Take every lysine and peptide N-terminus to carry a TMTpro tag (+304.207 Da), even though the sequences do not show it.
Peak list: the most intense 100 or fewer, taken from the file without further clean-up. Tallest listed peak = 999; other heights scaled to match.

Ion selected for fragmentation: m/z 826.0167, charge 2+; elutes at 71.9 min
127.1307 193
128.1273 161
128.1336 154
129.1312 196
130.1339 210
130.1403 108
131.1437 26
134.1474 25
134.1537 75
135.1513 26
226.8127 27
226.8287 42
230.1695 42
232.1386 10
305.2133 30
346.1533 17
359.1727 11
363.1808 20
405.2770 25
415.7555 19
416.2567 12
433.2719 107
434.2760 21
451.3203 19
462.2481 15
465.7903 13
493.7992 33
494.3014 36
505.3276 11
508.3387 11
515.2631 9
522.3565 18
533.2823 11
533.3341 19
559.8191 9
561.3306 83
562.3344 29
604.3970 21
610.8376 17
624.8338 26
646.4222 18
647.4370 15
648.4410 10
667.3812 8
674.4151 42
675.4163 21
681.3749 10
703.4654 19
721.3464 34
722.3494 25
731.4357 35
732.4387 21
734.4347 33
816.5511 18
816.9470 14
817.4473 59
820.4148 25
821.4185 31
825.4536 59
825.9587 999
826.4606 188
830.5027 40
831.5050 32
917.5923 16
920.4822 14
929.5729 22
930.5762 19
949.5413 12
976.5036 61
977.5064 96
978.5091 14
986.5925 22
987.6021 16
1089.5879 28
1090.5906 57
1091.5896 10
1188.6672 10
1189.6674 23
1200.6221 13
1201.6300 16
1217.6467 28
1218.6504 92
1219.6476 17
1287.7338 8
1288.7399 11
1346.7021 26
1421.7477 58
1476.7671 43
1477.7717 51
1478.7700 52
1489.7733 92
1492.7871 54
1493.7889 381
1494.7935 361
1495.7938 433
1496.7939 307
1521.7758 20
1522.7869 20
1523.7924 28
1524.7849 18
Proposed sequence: SLVVLTPEGK, strong, 90%
PTMs: only the fixed ones
Chemical formula: C63[13C]14H133N13[15N]4O21
Precursor mass error: -1.5 ppm
Bonds covered: 7 of 9
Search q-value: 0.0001
Source protein: ABC transporter, substrate binding protein (appA, Q6ML31)
Protein's organism: Bdellovibrio bacteriovorus
Neutral mass: 1650.019 Da
Stretches of unproven order: S1-L2, P7-E8
Peak annotations: y1 = 451.3203, y2 = 508.3387, y4 = 734.4347, b2 = 505.3276, b3 = 604.3970, b4 = 703.4654, b5 = 816.5511, b6 = 917.5923, tag ion = 305.2133, reporter ion = 127.1307, reporter ion = 128.1273, reporter ion = 128.1336, reporter ion = 129.1312, reporter ion = 130.1339, reporter ion = 130.1403, reporter ion = 131.1437, reporter ion = 134.1474, reporter ion = 134.1537, reporter ion = 135.1513

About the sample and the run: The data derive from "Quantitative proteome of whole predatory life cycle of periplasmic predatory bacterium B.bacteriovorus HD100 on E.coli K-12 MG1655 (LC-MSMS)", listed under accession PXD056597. Sample source (organism): Bdellovibrio bacteriovorus HD100. Sample details: strain: HD100 and K-12 MG1655; material: cell pellet; genotype: wild type; medium: Ca/HEPES buffer. Digestion: trypsin. The instrument used was Orbitrap Fusion Lumos.